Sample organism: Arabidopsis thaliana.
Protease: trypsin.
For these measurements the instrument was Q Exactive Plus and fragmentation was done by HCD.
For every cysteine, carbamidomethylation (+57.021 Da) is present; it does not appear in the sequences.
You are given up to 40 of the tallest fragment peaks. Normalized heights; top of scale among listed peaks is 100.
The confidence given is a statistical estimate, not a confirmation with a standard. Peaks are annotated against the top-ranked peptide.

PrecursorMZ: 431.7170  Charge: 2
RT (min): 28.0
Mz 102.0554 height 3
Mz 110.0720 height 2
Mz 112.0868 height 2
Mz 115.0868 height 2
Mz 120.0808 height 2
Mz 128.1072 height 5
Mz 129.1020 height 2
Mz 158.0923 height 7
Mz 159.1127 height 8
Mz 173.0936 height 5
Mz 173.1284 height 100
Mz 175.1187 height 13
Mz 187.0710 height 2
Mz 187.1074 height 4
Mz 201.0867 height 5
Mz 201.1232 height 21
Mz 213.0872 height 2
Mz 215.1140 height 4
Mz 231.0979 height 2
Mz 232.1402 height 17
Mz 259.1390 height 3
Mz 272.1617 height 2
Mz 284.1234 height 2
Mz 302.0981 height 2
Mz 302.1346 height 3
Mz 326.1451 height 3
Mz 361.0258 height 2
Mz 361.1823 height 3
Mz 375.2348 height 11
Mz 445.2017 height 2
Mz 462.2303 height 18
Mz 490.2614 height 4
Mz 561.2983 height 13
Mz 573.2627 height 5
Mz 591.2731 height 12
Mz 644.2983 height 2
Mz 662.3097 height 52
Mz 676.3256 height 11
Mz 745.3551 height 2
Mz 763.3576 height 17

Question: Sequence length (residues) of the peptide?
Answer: Residues: 8.

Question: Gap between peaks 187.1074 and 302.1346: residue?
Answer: That is a gap of 115.0272, so it matches aspartate (D) (residue mass 115.0269).

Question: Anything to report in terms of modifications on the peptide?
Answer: No modification to report.

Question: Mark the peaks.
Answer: 763.36 y7, 175.12 y1, 561.30 y5, 375.23 y3, 676.33 y6, 159.11 a2, 158.09 y1-17, 490.26 y4, 187.11 b2, 259.14 y2-17, 302.13 b3, 302.10 int DAD, 112.09 imm R-17, 284.12 b3-18

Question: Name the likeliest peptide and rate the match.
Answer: VSDADVTR
How sure: very strong, 99%

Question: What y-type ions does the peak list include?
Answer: y1, y3, y4, y5, y6 and y7.